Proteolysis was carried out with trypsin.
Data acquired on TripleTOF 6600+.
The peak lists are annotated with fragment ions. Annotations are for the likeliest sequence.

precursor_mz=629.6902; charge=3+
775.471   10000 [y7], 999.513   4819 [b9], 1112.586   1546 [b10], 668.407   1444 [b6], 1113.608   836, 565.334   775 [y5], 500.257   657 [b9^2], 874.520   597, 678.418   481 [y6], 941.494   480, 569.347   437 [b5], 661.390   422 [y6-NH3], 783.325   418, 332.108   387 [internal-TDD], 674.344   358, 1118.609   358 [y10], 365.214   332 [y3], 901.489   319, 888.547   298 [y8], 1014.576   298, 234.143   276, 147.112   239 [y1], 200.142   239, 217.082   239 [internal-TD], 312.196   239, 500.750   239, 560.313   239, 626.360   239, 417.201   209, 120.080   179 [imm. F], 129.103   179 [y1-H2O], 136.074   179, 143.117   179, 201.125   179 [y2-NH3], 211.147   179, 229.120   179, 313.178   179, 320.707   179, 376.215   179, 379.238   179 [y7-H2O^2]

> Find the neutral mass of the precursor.
The expression (m/z − 1.00728) × 3 evaluates to 1886.049 Da.

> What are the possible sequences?
LRELGVTDDIPLTVFAK
Assignment confidence: secure
Alternatives: none

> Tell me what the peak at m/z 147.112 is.
The identity of the m/z 147.112 peak is y1: the last residue (K), charge 1+.

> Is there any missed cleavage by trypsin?
1 missed, following R2.

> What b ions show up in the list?
b5, b6, b9 and b10.

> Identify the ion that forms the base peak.
m/z 775.471 is assigned as y7, that is, the last 7 residues (PLTVFAK), charge 1+.